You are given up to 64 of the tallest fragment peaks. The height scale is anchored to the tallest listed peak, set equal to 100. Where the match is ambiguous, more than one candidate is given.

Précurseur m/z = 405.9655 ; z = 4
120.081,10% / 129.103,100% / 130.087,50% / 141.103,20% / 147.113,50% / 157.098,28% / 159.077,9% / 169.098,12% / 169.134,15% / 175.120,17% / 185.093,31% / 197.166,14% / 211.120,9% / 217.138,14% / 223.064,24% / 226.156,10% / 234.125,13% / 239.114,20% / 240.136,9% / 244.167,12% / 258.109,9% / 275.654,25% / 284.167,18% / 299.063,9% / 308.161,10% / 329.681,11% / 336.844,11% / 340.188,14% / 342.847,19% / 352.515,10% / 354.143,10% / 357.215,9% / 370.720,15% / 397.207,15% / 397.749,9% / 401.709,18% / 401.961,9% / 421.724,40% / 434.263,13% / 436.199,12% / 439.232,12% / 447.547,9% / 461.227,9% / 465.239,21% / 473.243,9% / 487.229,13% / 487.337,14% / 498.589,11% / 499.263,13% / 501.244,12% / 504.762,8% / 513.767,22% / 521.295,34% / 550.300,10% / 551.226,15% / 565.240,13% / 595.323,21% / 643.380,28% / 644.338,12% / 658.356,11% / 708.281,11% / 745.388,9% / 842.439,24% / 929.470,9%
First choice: KIDTHPSPSHSSTVK (0.99)
Molecular formula: C69H113N21O24; Bond coverage: 9 of 14; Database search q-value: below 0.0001; Organism: Homo sapiens; Stretches of unproven order: K1-D3, T4-H5, S12-V14
Ion assignments: 147.113 y1, 434.263 y4, 521.295 y5, 658.356 y6, 329.681 y6^2+, 745.388 y7, 842.439 y8, 421.724 y8^2+, 929.470 y9, 465.239 y9^2+, 513.767 y10^2+, 342.847 y10^3+, 357.215 b3, 595.323 b5, 129.103 y1-18, 130.087 y1-17, 504.762 y10-18^2+, 340.188 b3-17, 473.243 b9-18^2+, 401.709 precursor-17^4+, 354.143 DTH internal, 401.961 precursor-17^4+ iso1

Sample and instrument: Sampled organism(s): Homo sapiens. Protease: trypsin. Instrument: Q Exactive; fragmentation: HCD.